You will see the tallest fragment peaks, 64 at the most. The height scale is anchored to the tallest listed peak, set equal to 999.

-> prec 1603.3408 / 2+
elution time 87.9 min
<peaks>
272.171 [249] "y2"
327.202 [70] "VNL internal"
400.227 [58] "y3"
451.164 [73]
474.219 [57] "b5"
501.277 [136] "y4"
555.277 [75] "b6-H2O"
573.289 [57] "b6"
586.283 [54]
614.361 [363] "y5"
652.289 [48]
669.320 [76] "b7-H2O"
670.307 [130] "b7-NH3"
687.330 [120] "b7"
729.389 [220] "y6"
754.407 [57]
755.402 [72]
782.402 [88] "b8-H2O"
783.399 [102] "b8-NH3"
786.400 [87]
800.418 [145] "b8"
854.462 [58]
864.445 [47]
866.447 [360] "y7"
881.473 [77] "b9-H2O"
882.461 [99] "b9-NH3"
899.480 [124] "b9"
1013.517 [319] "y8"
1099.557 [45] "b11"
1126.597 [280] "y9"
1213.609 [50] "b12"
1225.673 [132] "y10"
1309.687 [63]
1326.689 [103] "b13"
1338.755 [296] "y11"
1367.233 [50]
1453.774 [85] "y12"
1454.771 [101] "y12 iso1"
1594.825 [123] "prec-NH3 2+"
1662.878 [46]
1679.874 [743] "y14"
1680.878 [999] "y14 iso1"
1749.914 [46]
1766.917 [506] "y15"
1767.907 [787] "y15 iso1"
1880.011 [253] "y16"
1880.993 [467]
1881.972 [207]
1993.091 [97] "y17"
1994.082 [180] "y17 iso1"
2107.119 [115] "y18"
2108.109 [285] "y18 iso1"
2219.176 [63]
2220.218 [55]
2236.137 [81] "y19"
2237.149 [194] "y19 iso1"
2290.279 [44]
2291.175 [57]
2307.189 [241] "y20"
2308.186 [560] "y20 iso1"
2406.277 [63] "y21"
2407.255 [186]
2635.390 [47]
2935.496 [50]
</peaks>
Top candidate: LTGSDVNLVAENLLSPEDIVLFHN(+0.98)ITQPR
Certainty: near certain, 99%
Next best: none found
Mods: deamidation on N24; Calculated monoisotopic mass: 3204.6667 Da; Error: +0.1 ppm; Cleavages seen: 22 of 28; Stretches of unproven order: L1-D5, P16-E17, P28-R29

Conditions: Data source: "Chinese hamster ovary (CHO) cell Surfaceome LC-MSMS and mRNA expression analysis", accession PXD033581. Species sampled: Cricetulus griseus. Sample details: strain: CHO cells; material: cells; extract: cell surface capture N-glycopeptides (biotin hydrazide, streptavidin, PNGaseF release). The peptides result from digestion with trypsin. Spectra were acquired on Q Exactive HF-X.